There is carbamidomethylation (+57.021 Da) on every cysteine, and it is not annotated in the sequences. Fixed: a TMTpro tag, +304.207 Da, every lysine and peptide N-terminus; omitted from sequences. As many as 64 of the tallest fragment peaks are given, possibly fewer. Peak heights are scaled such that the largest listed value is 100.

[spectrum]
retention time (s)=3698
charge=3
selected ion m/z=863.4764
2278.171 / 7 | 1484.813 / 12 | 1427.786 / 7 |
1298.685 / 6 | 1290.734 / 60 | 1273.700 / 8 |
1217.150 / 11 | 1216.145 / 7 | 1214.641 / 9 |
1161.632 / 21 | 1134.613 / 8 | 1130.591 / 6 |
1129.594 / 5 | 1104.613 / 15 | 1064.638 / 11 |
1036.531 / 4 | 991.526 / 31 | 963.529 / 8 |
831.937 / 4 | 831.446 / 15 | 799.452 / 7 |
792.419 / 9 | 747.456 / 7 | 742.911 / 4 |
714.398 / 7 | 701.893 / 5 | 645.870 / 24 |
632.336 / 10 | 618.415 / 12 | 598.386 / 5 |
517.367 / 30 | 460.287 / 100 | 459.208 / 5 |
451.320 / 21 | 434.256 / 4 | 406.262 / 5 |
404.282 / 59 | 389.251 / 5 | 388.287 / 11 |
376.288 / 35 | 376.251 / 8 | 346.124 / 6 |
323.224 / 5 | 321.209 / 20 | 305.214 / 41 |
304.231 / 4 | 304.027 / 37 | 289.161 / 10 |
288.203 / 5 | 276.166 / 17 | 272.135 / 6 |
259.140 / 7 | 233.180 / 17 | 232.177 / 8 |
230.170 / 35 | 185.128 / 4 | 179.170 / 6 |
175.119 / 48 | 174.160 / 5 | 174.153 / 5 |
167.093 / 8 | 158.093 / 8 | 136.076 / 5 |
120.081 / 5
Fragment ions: y1 at 175.119, y2 at 276.166, y3 at 389.251, y4 at 460.287, y6 at 632.336, y7 at 1064.638, y9 at 1290.734, y9 2+ at 645.870, y10 at 1427.786, y10 2+ at 714.398, y11 at 1484.813, y11 2+ at 742.911, y12 2+ at 799.452, y16 2+ at 1036.531, b1 at 404.282, b2 at 517.367, b3 at 618.415, b4 at 747.456, b6 at 991.526, b7 at 1104.613, b8 at 1161.632, b9 at 1298.685, y1-NH3 at 158.093, y2-NH3 at 259.140, y9-NH3 at 1273.700, a1 at 376.288, a6 at 963.529, int. AI at 185.128, int. TED at 346.124, int. LTED at 459.208, intact tag at 305.214
First choice: VLTEDELGHPEKGDAITR, confident, 99%
Share of listed intensity explained: 66%; Cleavages seen: 14 of 17; Observed mass: 2587.407 Da

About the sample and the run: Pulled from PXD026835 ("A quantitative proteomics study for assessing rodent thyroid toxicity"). The sample derives from Rattus norvegicus. Experimental condition: strain: Wistar (RjHan:WI), male; material: liver; fraction: 2. The digest was prepared with trypsin. Spectra from Q Exactive HF, fragmentation method HCD.